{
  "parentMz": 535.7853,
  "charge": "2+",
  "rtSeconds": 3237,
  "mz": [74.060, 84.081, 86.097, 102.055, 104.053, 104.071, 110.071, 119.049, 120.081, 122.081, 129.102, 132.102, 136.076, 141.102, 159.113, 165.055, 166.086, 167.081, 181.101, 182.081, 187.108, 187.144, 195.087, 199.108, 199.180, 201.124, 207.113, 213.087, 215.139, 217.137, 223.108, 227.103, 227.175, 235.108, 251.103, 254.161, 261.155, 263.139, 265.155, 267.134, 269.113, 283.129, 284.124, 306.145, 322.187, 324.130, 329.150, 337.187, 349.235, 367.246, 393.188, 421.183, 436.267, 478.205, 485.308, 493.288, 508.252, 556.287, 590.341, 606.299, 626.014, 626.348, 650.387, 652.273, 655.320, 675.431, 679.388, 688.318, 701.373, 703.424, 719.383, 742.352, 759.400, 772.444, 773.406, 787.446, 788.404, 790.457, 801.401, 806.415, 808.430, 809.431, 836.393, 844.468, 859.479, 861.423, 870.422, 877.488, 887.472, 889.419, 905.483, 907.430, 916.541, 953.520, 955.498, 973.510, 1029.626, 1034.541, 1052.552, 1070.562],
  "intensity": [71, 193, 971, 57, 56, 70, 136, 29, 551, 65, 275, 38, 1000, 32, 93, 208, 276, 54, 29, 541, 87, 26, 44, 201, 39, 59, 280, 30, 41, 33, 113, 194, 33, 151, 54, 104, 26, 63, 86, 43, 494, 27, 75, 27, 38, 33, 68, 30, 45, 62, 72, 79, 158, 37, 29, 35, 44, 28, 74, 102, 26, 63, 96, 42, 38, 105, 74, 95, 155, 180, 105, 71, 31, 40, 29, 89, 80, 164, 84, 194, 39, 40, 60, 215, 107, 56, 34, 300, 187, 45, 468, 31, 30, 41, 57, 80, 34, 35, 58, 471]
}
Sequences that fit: {"PEGHGKISVF": "near certain"}
Modified residues: none; Chemical formula: C49H75N13O14; Calculated mass: 1069.5556 Da; Backbone bonds with an ion: 9 of 9; Protein: Dystrobrevin alpha (DTNA, Q9Y4J8); Location: 121-130; Taxon: Homo sapiens; Neutral mass: 1069.556 Da
Annotated peaks: 84.081 (immonium K-NH3); 86.097 (immonium L/I); 102.055 (immonium E); 110.071 (immonium H); 120.081 (immonium F); 166.086 (y1); 199.108 (a2); 227.103 (b2); 265.155 (y2); 284.124 (b3); 324.130 (internal EGH); 393.188 (a4); 421.183 (b4); 436.267 (internal HGKI); 478.205 (b5); 606.299 (b6); 650.387 (y6); 701.373 (b7-H2O); 719.383 (b7); 787.446 (y7); 788.404 (b8-H2O); 806.415 (b8); 844.468 (y8); 877.488 (a9); 887.472 (b9-H2O); 905.483 (b9); 955.498 (y9-H2O); 973.510 (y9); 1070.562 (precursor)
Looks chimeric with: YAALHGEFY [z=2] - 182.081 (y1); 235.108 (b2); 306.145 (b3); 329.150 (y2); 556.287 (b5); 652.273 (y5); 742.352 (b7); 836.393 (y7); 889.419 (b8); 907.430 (y8)

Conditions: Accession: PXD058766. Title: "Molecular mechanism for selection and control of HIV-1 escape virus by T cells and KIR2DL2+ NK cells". Species listed for the study: Homo sapiens and Human immunodeficiency virus 1. Sample details: strain: CD4.221-C*12:02; material: B lymphoblastoid cells; treatment: HIV-1 NL4-3 PolV472A infection; genotype: virus Pol V472A mutant; time: 3 days post infection; extract: HLA class I peptides (W6/32 immunoprecipitation); fraction: odd fraction pool. Digestion enzyme: none used. Instrument for these spectra: Q Exactive HF.